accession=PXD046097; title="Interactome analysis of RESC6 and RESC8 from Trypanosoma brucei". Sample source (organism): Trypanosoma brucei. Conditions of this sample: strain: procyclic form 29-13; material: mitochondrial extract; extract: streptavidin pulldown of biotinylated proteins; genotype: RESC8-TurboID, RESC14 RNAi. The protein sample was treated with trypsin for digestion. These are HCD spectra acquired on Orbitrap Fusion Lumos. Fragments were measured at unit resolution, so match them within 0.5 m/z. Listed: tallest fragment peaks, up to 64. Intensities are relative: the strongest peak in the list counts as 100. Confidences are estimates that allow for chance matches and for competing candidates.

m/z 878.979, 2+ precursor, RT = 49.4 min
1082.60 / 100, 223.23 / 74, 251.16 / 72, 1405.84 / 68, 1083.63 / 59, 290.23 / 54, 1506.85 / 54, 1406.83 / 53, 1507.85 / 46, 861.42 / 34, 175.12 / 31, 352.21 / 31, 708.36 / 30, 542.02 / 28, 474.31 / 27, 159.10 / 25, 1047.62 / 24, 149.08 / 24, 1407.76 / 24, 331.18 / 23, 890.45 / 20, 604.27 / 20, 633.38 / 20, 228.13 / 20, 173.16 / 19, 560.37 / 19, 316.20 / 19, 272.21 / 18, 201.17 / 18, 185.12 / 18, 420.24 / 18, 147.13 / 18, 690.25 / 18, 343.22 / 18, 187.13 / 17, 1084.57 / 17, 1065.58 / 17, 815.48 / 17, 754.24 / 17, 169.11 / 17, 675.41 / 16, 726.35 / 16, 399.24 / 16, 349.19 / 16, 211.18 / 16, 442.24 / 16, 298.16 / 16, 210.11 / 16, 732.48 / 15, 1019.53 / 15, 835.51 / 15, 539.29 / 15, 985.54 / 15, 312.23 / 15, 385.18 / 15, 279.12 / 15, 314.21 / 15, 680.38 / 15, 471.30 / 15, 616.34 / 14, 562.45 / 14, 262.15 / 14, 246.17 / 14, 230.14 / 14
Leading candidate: HITPLLPPMGPEPTTR (90%)
Molecular formula: C79H129N21O22S
Theoretical neutral mass: 1755.9342 Da
Explained intensity: 44%
Cleavages seen: 7 of 15
Precursor neutral mass: 1755.943 Da
Order taken from the database: H1-I2, P4-L5, P8-E12, P13-T15
Assigned peaks: 175.12 y1, 474.31 y4, 985.54 y9, 1082.60 y10, 542.02 y10²⁺, 1405.84 y13, 1506.85 y14, 251.16 b2, 352.21 b3, 562.45 b5, 675.41 b6, 1065.58 y10-NH3, 223.23 a2, 1083.63 y10 iso1, 1406.83 y13 iso1, 1507.85 y14 iso1